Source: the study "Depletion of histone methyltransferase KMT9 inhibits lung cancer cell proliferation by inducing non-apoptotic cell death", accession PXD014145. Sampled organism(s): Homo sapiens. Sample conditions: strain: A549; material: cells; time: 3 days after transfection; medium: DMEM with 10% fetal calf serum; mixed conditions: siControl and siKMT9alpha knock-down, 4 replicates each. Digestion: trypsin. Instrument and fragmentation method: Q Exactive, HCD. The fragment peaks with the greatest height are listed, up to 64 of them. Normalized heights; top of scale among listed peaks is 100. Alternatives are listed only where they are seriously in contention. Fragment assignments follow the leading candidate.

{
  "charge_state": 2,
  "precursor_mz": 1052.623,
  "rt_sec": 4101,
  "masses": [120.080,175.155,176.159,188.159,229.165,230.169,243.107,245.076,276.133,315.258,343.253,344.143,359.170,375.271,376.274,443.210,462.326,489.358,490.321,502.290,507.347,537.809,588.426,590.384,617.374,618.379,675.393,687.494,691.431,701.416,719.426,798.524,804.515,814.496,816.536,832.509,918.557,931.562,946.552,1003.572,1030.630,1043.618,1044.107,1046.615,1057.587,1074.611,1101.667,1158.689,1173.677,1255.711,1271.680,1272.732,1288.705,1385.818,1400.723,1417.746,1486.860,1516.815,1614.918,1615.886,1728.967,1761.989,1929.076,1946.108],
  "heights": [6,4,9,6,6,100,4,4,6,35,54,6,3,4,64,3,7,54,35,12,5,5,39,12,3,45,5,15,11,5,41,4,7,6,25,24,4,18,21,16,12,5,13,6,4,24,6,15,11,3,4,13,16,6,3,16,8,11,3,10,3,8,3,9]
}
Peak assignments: 376.274: y1 +K[TMT6plex], 489.358: y2 +L, 588.426: y3 +V, 687.494: y4 +V, 816.536: y5 +E, 931.562: y6 +D, 1030.630: y7 +V, 1101.667: y8 +A, 1158.689: y9 +G, 1272.732: y10 +N, 1385.818: y11 +L, 1486.860: y12 +T, 1614.918: y13 +Q, 1761.989: y14 +F, 343.253: b1 +[TMT6plex]-I, 490.321: b2 +F, 618.379: b3 +Q, 719.426: b4 +T, 832.509: b5 +L, 946.552: b6 +N, 1003.572: b7 +G, 1074.611: b8 +A, 1173.677: b9 +V, 1288.705: b10 +D, 1417.746: b11 +E, 1516.815: b12 +V, 1615.886: b13 +V, 1728.967: b14 +L, 798.524: y5-H2O, 1255.711: y10-NH3, 701.416: b4-H2O, 814.496: b5-H2O, 1057.587: b8-NH3, 1271.680: b10-NH3, 1400.723: b11-NH3, 315.258: a1, 462.326: a2, 590.384: a3, 691.431: a4, 804.515: a5, 918.557: a6, 1046.615: a8, 1043.618: prec-H2O++, 1044.107: prec-NH3++, 243.107: int NGA, 245.076: int DE, 276.133: int FQ, 344.143: int VDE, 443.210: int VDEV, 120.080: imm F, 230.169: whole tag
Proposed peptides:
* [TMT6plex]-IFQTLNGAVDEVVLK[TMT6plex], very high
Modified residues: a TMT 6/10/11-plex tag on the N-terminus and a TMT 6/10/11-plex tag on K15
Formula: C91[13C]8H164N20[15N]2O27
From protein: Procollagen-lysine,2-oxoglutarate 5-dioxygenase 2 (PLOD2, O00469)
Position in protein: 218-232
Taxon: Homo sapiens
Order taken from the database: none